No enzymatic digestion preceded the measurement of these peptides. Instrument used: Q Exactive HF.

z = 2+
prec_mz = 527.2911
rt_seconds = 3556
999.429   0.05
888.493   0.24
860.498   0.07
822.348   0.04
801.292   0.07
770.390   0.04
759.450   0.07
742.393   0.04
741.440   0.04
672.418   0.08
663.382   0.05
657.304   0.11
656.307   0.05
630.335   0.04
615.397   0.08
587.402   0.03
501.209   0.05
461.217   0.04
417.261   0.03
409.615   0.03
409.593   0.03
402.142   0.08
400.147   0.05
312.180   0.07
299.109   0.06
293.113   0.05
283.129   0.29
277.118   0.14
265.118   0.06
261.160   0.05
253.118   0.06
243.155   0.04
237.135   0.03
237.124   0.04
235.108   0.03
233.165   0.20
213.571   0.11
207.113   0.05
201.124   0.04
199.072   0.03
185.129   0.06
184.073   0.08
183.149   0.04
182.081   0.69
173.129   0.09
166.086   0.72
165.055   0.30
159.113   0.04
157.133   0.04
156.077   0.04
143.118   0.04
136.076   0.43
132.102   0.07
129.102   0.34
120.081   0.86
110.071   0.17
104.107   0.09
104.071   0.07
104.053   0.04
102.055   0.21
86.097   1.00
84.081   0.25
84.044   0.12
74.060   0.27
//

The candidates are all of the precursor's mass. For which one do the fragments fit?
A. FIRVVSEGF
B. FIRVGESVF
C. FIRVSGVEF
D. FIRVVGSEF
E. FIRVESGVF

FIRVVGSEF, option D. Matched b and y ions per candidate: 5 for A, 4 for B, 5 for C, 7 for D and 4 for E.

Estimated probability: 99%
Peak identities: imm(E-H2O) = 84.044; imm(L/I) = 86.097; imm(E) = 102.055; imm(F) = 120.081; y1 = 166.086; a2 = 233.165; b2 = 261.160; y2-H2O = 277.118; b3 = 417.261; a5 = 587.402; b5 = 615.397; b6 = 672.418; b7-H2O = 741.440; b7 = 759.450; a8 = 860.498; b8 = 888.493